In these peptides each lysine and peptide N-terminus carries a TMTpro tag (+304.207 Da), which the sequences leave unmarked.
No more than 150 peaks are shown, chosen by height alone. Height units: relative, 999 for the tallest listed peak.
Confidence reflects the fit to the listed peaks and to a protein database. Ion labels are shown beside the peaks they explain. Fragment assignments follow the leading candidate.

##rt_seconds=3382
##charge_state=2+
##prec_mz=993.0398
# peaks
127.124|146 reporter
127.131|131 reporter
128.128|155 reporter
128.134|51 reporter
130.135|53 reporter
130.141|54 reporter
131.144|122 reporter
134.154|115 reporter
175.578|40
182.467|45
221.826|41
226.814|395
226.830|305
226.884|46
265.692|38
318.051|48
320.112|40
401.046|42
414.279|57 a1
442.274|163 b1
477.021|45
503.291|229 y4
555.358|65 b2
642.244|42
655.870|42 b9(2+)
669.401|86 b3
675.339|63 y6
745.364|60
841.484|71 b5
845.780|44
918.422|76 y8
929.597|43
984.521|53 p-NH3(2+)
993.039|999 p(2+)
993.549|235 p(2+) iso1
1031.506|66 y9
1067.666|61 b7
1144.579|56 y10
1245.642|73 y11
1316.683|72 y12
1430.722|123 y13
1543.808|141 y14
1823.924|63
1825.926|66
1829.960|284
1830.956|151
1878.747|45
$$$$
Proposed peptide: HLNATIINEGDINTR
Certainty: very strong, 99%
Alternative assignments: none
Mods: only the fixed ones
Formula: C78[13C]7H142N24[15N]2O28
Monoisotopic mass: 1984.0662 Da
Bond coverage: 9 of 14
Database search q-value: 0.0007

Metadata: Enzymatic digestion was performed using trypsin. Acquisition was done on Orbitrap Fusion Lumos.